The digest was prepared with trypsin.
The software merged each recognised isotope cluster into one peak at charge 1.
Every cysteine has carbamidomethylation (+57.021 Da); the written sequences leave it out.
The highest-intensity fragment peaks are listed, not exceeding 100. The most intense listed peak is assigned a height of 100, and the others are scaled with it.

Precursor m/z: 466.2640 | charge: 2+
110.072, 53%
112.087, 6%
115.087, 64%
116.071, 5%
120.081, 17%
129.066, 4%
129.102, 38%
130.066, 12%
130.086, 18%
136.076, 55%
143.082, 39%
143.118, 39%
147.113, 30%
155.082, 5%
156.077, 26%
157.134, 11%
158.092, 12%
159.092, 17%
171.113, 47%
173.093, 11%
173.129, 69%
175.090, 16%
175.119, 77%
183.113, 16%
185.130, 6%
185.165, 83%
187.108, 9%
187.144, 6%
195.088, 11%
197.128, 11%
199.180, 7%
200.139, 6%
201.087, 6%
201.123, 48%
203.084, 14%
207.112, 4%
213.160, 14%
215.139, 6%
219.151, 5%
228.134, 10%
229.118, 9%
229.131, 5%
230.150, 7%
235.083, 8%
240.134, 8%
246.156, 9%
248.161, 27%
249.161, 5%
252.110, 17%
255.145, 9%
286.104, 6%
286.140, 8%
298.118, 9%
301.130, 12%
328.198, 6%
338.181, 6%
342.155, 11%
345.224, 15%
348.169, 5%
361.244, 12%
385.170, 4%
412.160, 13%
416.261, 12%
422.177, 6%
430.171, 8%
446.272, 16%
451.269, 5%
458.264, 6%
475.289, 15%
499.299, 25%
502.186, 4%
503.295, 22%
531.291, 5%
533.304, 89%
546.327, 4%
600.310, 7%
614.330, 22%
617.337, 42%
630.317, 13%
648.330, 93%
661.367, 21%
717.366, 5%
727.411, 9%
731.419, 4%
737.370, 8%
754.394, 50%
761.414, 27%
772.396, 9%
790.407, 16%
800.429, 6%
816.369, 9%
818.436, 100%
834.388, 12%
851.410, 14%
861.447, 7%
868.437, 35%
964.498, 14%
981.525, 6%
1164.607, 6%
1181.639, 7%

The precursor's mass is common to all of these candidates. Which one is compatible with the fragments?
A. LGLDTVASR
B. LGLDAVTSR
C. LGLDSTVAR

Option C. Number of matched b and y ions: 6 for A, 6 for B and 9 for C.

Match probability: 99%
Interpreted peaks: immonium R-NH3 (112.087), a2 (143.118), y1-NH3 (158.092), b2 (171.113), y1 (175.119), y2-NH3 (229.131), y2 (246.156), int GLD (286.140), y3-NH3 (328.198), y3 (345.224), y4 (446.272), y5 (533.304), y6-H2O (630.317), y6 (648.330), y7 (761.414), y8-H2O (800.429), y8 (818.436)